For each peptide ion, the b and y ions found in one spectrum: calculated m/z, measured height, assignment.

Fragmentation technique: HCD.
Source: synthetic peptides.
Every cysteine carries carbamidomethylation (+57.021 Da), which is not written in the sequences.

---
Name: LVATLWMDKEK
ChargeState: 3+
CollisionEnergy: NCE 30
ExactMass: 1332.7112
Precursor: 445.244
msms:
  - mz: 147.113
    h: 11
    assignment: "y1"
  - mz: 213.160
    h: 29
    assignment: "b2"
  - mz: 276.155
    h: 8
    assignment: "y2"
  - mz: 284.197
    h: 4
    assignment: "b3"
  - mz: 385.245
    h: 3
    assignment: "b4"
  - mz: 404.250
    h: 21
    assignment: "y3"
  - mz: 418.702
    h: 13
    assignment: "y6(2+)"
  - mz: 475.244
    h: 26
    assignment: "y7(2+)"
  - mz: 519.277
    h: 29
    assignment: "y4"
  - mz: 525.768
    h: 22
    assignment: "y8(2+)"
  - mz: 561.287
    h: 39
    assignment: "y9(2+)"
  - mz: 610.821
    h: 12
    assignment: "y10(2+)"
  - mz: 650.318
    h: 67
    assignment: "y5"
  - mz: 836.397
    h: 100
    assignment: "y6"
  - mz: 949.481
    h: 34
    assignment: "y7"
  - mz: 1050.529
    h: 11
    assignment: "y8"
  - mz: 1121.566
    h: 3
    assignment: "y9"

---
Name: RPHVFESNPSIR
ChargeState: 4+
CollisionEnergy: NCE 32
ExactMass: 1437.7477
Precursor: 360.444
msms:
  - mz: 175.119
    h: 56
    assignment: "y1"
  - mz: 196.114
    h: 10
    assignment: "b3(2+)"
  - mz: 236.648
    h: 50
    assignment: "y4(2+)"
  - mz: 245.648
    h: 31
    assignment: "b4(2+)"
  - mz: 254.161
    h: 62
    assignment: "b2"
  - mz: 288.203
    h: 42
    assignment: "y2"
  - mz: 319.182
    h: 28
    assignment: "b5(2+)"
  - mz: 375.235
    h: 100
    assignment: "y3"
  - mz: 383.703
    h: 20
    assignment: "b6(2+)"
  - mz: 391.220
    h: 72
    assignment: "b3"
  - mz: 427.219
    h: 7
    assignment: "b7(2+)"
  - mz: 472.288
    h: 75
    assignment: "y4"
  - mz: 475.241
    h: 1
    assignment: "y8(2+)"
  - mz: 484.241
    h: 1
    assignment: "b8(2+)"
  - mz: 490.288
    h: 76
    assignment: "b4"
  - mz: 637.357
    h: 17
    assignment: "b5"
  - mz: 766.399
    h: 11
    assignment: "b6"
  - mz: 853.432
    h: 4
    assignment: "b7"

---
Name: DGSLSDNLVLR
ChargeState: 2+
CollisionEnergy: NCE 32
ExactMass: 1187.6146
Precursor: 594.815
msms:
  - mz: 173.056
    h: 12
    assignment: "b2"
  - mz: 175.119
    h: 11
    assignment: "y1"
  - mz: 260.088
    h: 37
    assignment: "b3"
  - mz: 288.203
    h: 13
    assignment: "y2"
  - mz: 373.172
    h: 1
    assignment: "b4"
  - mz: 387.271
    h: 12
    assignment: "y3"
  - mz: 408.732
    h: 1
    assignment: "y7(2+)"
  - mz: 460.204
    h: 1
    assignment: "b5"
  - mz: 465.274
    h: 2
    assignment: "y8(2+)"
  - mz: 500.355
    h: 6
    assignment: "y4"
  - mz: 575.231
    h: 1
    assignment: "b6"
  - mz: 614.398
    h: 20
    assignment: "y5"
  - mz: 689.274
    h: 1
    assignment: "b7"
  - mz: 729.425
    h: 27
    assignment: "y6"
  - mz: 802.358
    h: 1
    assignment: "b8"
  - mz: 816.457
    h: 100
    assignment: "y7"
  - mz: 901.426
    h: 1
    assignment: "b9"
  - mz: 929.541
    h: 19
    assignment: "y8"
  - mz: 1016.573
    h: 3
    assignment: "y9"
  - mz: 1073.595
    h: 1
    assignment: "y10"

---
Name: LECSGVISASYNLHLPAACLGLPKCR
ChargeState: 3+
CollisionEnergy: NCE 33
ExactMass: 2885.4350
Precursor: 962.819
msms:
  - mz: 175.119
    h: 8
    assignment: "y1"
  - mz: 243.134
    h: 20
    assignment: "b2"
  - mz: 403.165
    h: 11
    assignment: "b3"
  - mz: 547.218
    h: 4
    assignment: "b5"
  - mz: 560.297
    h: 23
    assignment: "y4"
  - mz: 621.826
    h: 4
    assignment: "y11(2+)"
  - mz: 646.286
    h: 9
    assignment: "b6"
  - mz: 730.403
    h: 6
    assignment: "y6"
  - mz: 759.371
    h: 3
    assignment: "b7"
  - mz: 843.487
    h: 5
    assignment: "y7"
  - mz: 860.461
    h: 4
    assignment: "y15(2+)"
  - mz: 942.470
    h: 4
    assignment: "b18(2+)"
  - mz: 985.509
    h: 8
    assignment: "y17(2+)"
  - mz: 1003.518
    h: 6
    assignment: "y8"
  - mz: 1021.027
    h: 9
    assignment: "y18(2+)"
  - mz: 1064.543
    h: 22
    assignment: "y19(2+)"
  - mz: 1074.555
    h: 4
    assignment: "y9"
  - mz: 1121.085
    h: 20
    assignment: "y20(2+)"
  - mz: 1145.592
    h: 4
    assignment: "y10"
  - mz: 1199.130
    h: 6
    assignment: "y22(2+)"
  - mz: 1242.645
    h: 100
    assignment: "y11"
  - mz: 1242.646
    h: 100
    assignment: "y23(2+)"
  - mz: 1322.661
    h: 7
    assignment: "y24(2+)"
  - mz: 1355.729
    h: 21
    assignment: "y12"
  - mz: 1492.787
    h: 14
    assignment: "y13"

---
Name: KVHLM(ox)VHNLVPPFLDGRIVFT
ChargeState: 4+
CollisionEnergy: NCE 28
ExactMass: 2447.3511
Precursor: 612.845
msms:
  - mz: 120.066
    h: 24
    assignment: "y1"
  - mz: 267.134
    h: 14
    assignment: "y2"
  - mz: 363.539
    h: 5
    assignment: "b9(3+)"
  - mz: 396.562
    h: 14
    assignment: "b10(3+)"
  - mz: 428.913
    h: 13
    assignment: "b11(3+)"
  - mz: 460.764
    h: 7
    assignment: "y8(2+)"
  - mz: 488.263
    h: 9
    assignment: "b8(2+)"
  - mz: 544.805
    h: 26
    assignment: "b9(2+)"
  - mz: 594.340
    h: 100
    assignment: "b10(2+)"
  - mz: 631.351
    h: 7
    assignment: "y11(2+)"
  - mz: 642.866
    h: 15
    assignment: "b11(2+)"
  - mz: 691.392
    h: 4
    assignment: "b12(2+)"
  - mz: 692.409
    h: 8
    assignment: "y6"
  - mz: 728.082
    h: 8
    assignment: "b19(3+)"
  - mz: 764.927
    h: 29
    assignment: "b13(2+)"
  - mz: 777.105
    h: 3
    assignment: "b20(3+)"
  - mz: 807.436
    h: 54
    assignment: "y7"
  - mz: 920.520
    h: 21
    assignment: "y8"
  - mz: 1187.672
    h: 23
    assignment: "b10"

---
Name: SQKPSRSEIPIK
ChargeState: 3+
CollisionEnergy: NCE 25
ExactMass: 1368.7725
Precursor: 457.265
msms:
  - mz: 147.113
    h: 22
    assignment: "y1"
  - mz: 216.098
    h: 28
    assignment: "b2"
  - mz: 260.197
    h: 1
    assignment: "y2"
  - mz: 342.693
    h: 1
    assignment: "b6(2+)"
  - mz: 344.193
    h: 1
    assignment: "b3"
  - mz: 357.250
    h: 7
    assignment: "y3"
  - mz: 386.209
    h: 1
    assignment: "b7(2+)"
  - mz: 441.246
    h: 1
    assignment: "b4"
  - mz: 450.730
    h: 5
    assignment: "b8(2+)"
  - mz: 465.274
    h: 2
    assignment: "y8(2+)"
  - mz: 470.334
    h: 4
    assignment: "y4"
  - mz: 507.272
    h: 27
    assignment: "b9(2+)"
  - mz: 513.801
    h: 100
    assignment: "y9(2+)"
  - mz: 555.799
    h: 35
    assignment: "b10(2+)"
  - mz: 577.848
    h: 94
    assignment: "y10(2+)"
  - mz: 612.341
    h: 22
    assignment: "b11(2+)"
  - mz: 641.878
    h: 2
    assignment: "y11(2+)"
  - mz: 686.408
    h: 1
    assignment: "y6"
  - mz: 900.453
    h: 1
    assignment: "b8"
  - mz: 1013.537
    h: 4
    assignment: "b9"
  - mz: 1026.594
    h: 1
    assignment: "y9"
  - mz: 1110.590
    h: 1
    assignment: "b10"

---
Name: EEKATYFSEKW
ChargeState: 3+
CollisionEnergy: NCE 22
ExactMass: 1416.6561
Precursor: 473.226
msms:
  - mz: 205.097
    h: 9
    assignment: "y1"
  - mz: 275.137
    h: 11
    assignment: "y4(2+)"
  - mz: 333.192
    h: 10
    assignment: "y2"
  - mz: 348.671
    h: 35
    assignment: "y5(2+)"
  - mz: 430.203
    h: 5
    assignment: "y6(2+)"
  - mz: 435.206
    h: 3
    assignment: "b7(2+)"
  - mz: 458.225
    h: 2
    assignment: "b4"
  - mz: 462.235
    h: 10
    assignment: "y3"
  - mz: 549.267
    h: 100
    assignment: "y4"
  - mz: 559.272
    h: 6
    assignment: "b5"
  - mz: 580.293
    h: 3
    assignment: "y9(2+)"
  - mz: 644.814
    h: 2
    assignment: "y10(2+)"
  - mz: 696.335
    h: 51
    assignment: "y5"
  - mz: 722.336
    h: 16
    assignment: "b6"
  - mz: 859.398
    h: 3
    assignment: "y6"

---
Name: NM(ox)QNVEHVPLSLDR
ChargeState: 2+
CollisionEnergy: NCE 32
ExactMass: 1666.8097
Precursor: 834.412
msms:
  - mz: 175.119
    h: 18
    assignment: "y1"
  - mz: 262.086
    h: 12
    assignment: "b2"
  - mz: 290.146
    h: 3
    assignment: "y2"
  - mz: 390.144
    h: 4
    assignment: "b3"
  - mz: 403.230
    h: 3
    assignment: "y3"
  - mz: 468.767
    h: 1
    assignment: "y8(2+)"
  - mz: 490.262
    h: 7
    assignment: "y4"
  - mz: 504.187
    h: 7
    assignment: "b4"
  - mz: 533.288
    h: 1
    assignment: "y9(2+)"
  - mz: 582.822
    h: 1
    assignment: "y10(2+)"
  - mz: 603.255
    h: 7
    assignment: "b5"
  - mz: 603.346
    h: 2
    assignment: "y5"
  - mz: 639.844
    h: 2
    assignment: "y11(2+)"
  - mz: 700.399
    h: 100
    assignment: "y6"
  - mz: 703.873
    h: 5
    assignment: "y12(2+)"
  - mz: 732.298
    h: 2
    assignment: "b6"
  - mz: 799.467
    h: 21
    assignment: "y7"
  - mz: 869.357
    h: 13
    assignment: "b7"
  - mz: 936.526
    h: 30
    assignment: "y8"
  - mz: 968.425
    h: 11
    assignment: "b8"
  - mz: 1065.569
    h: 29
    assignment: "y9"
  - mz: 1164.637
    h: 11
    assignment: "y10"
  - mz: 1178.562
    h: 1
    assignment: "b10"
  - mz: 1278.680
    h: 12
    assignment: "y11"
  - mz: 1406.739
    h: 6
    assignment: "y12"
  - mz: 1493.705
    h: 1
    assignment: "b13"

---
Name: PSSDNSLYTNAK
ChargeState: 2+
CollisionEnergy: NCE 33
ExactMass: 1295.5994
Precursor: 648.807
msms:
  - mz: 147.113
    h: 100
    assignment: "y1"
  - mz: 185.092
    h: 87
    assignment: "b2"
  - mz: 218.150
    h: 48
    assignment: "y2"
  - mz: 272.124
    h: 24
    assignment: "b3"
  - mz: 332.193
    h: 29
    assignment: "y3"
  - mz: 387.151
    h: 47
    assignment: "b4"
  - mz: 433.241
    h: 59
    assignment: "y4"
  - mz: 596.304
    h: 57
    assignment: "y5"
  - mz: 709.388
    h: 32
    assignment: "y6"
  - mz: 796.420
    h: 37
    assignment: "y7"
  - mz: 910.463
    h: 23
    assignment: "y8"
  - mz: 1025.490
    h: 34
    assignment: "y9"
  - mz: 1112.522
    h: 66
    assignment: "y10"
  - mz: 1199.554
    h: 78
    assignment: "y11"

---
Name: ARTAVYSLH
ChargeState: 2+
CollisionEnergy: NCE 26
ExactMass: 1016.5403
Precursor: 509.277
msms:
  - mz: 156.077
    h: 100
    assignment: "y1"
  - mz: 228.146
    h: 1
    assignment: "b2"
  - mz: 269.161
    h: 9
    assignment: "y2"
  - mz: 356.193
    h: 5
    assignment: "y3"
  - mz: 375.201
    h: 2
    assignment: "b7(2+)"
  - mz: 400.230
    h: 1
    assignment: "b4"
  - mz: 499.299
    h: 7
    assignment: "b5"
  - mz: 519.256
    h: 5
    assignment: "y4"
  - mz: 618.325
    h: 1
    assignment: "y5"
  - mz: 662.362
    h: 8
    assignment: "b6"
  - mz: 689.362
    h: 1
    assignment: "y6"
  - mz: 749.394
    h: 19
    assignment: "b7"
  - mz: 790.409
    h: 3
    assignment: "y7"
  - mz: 862.478
    h: 91
    assignment: "b8"

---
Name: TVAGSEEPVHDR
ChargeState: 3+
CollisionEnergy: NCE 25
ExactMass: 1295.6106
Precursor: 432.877
msms:
  - mz: 175.119
    h: 4
    assignment: "y1"
  - mz: 201.123
    h: 26
    assignment: "b2"
  - mz: 214.106
    h: 1
    assignment: "y3(2+)"
  - mz: 272.160
    h: 2
    assignment: "b3"
  - mz: 290.146
    h: 3
    assignment: "y2"
  - mz: 312.167
    h: 5
    assignment: "y5(2+)"
  - mz: 329.182
    h: 1
    assignment: "b4"
  - mz: 376.688
    h: 2
    assignment: "y6(2+)"
  - mz: 427.205
    h: 8
    assignment: "y3"
  - mz: 441.209
    h: 3
    assignment: "y7(2+)"
  - mz: 484.725
    h: 12
    assignment: "y8(2+)"
  - mz: 513.236
    h: 24
    assignment: "y9(2+)"
  - mz: 526.273
    h: 2
    assignment: "y4"
  - mz: 545.257
    h: 1
    assignment: "b6"
  - mz: 548.755
    h: 100
    assignment: "y10(2+)"
  - mz: 598.289
    h: 3
    assignment: "y11(2+)"
  - mz: 623.326
    h: 43
    assignment: "y5"
  - mz: 674.299
    h: 1
    assignment: "b7"
  - mz: 752.369
    h: 10
    assignment: "y6"
  - mz: 881.411
    h: 3
    assignment: "y7"
  - mz: 968.443
    h: 1
    assignment: "y8"
  - mz: 1025.465
    h: 1
    assignment: "y9"